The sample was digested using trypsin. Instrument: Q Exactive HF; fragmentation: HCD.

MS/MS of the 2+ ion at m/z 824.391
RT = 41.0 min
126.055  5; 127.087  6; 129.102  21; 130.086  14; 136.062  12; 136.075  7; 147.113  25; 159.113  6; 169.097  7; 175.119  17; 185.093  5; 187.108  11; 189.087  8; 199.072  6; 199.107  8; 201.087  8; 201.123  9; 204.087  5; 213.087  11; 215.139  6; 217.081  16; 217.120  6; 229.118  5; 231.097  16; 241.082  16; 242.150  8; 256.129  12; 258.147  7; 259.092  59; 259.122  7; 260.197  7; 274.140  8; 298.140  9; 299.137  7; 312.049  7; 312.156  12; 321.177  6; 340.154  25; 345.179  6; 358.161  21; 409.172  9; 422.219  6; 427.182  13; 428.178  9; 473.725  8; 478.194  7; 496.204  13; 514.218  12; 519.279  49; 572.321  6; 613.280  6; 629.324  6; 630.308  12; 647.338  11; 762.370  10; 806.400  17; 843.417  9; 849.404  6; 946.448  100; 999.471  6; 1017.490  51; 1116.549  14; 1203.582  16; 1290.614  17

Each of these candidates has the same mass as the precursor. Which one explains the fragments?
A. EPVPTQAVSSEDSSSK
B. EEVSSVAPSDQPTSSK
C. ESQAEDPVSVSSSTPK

Option B: EEVSSVAPSDQPTSSK. b and y ion matches: 3 for A, 15 for B and 3 for C.

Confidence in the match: 99%
Peaks accounted for:
946.448,y9
259.092,b2
1017.490,y10
519.279,y5
340.154,b3-H2O
147.113,y1
358.161,b3
129.102,y1-H2O
1290.614,y13
1203.582,y12
241.082,b2-H2O
231.097,a2
1116.549,y11
130.086,y1-NH3
427.182,b4-H2O
514.218,b5-H2O
256.129,internal-APS
630.308,y6-NH3
187.108,internal-VS
647.338,y6
762.370,y7
428.178,internal-PSDQ
201.123,internal-EV-CO
473.725,y9++
189.087,internal-TS
274.140,internal-VSS
199.107,internal-PT
169.097,internal-AP
159.113,internal-VS-CO
849.404,y8
345.179,internal-SSVA
613.280,b6-H2O
629.324,y6-H2O
217.120,y2-NH3
321.177,y3
999.471,y10-H2O
422.219,y4
185.093,internal-PS
229.118,internal-EV